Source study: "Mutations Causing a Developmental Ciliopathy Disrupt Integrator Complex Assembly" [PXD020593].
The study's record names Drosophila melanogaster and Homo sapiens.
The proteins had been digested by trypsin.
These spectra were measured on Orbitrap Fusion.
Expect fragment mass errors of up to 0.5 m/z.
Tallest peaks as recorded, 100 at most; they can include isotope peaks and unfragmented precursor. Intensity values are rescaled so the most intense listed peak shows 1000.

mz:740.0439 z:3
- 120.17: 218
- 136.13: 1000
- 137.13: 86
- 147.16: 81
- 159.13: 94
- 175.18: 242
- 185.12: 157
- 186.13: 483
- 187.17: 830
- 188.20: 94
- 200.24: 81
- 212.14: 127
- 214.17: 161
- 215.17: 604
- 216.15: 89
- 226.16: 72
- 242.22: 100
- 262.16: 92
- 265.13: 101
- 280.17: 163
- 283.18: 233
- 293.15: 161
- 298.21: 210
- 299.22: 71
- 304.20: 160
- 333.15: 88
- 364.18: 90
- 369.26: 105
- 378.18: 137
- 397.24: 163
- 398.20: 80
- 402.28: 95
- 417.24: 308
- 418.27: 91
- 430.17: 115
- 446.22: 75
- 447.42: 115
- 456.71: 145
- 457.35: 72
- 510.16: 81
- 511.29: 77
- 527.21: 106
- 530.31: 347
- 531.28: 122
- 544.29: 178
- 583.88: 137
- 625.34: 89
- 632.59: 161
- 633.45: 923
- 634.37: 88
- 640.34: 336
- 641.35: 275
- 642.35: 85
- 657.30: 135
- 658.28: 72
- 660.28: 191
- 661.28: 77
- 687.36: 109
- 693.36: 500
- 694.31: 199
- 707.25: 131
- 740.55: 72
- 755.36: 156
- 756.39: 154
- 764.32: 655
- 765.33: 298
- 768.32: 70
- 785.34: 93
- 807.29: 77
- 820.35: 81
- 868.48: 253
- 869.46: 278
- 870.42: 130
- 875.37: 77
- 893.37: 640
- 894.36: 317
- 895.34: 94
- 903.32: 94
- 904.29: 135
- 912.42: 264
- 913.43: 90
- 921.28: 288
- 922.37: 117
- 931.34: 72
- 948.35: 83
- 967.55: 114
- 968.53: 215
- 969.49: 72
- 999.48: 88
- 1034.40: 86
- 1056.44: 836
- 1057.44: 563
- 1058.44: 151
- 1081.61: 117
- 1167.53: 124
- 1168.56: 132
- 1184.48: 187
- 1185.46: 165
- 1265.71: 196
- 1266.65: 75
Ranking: {"TLYPNAFNLQYEAYLLER": "99%"}
Mods: none
Molecular formula: C104H152N24O30
Precursor error: -0.3 ppm
Matched intensity: 48%
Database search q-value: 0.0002
Source protein: Integrator complex subunit 10 (IntS10, Q9VZM7)
Protein's organism: Drosophila melanogaster
Observed mass: 2217.110 Da
Residues the ladder does not order: T1-L2, P4-A6, N8-L9
Matched peaks: 175.18 -> y1; 304.20 -> y2; 417.24 -> y3; 530.31 -> y4; 693.36 -> y5; 764.32 -> y6; 893.37 -> y7; 1056.44 -> y8; 1184.48 -> y9; 215.17 -> b2; 378.18 -> b3; 660.28 -> b6; 807.29 -> b7; 1034.40 -> b9; 875.37 -> y7-H2O; 457.35 -> b4-H2O; 903.32 -> b8-H2O; 187.17 -> a2; 921.28 -> b8 or y15++; 120.17 -> immonium F; 136.13 -> immonium Y; 418.27 -> y3 isotope; 531.28 -> y4 isotope; 661.28 -> b6 isotope; 694.31 -> y5 isotope; 765.33 -> y6 isotope; 894.36 -> y7 isotope; 1057.44 -> y8 isotope; 1185.46 -> y9 isotope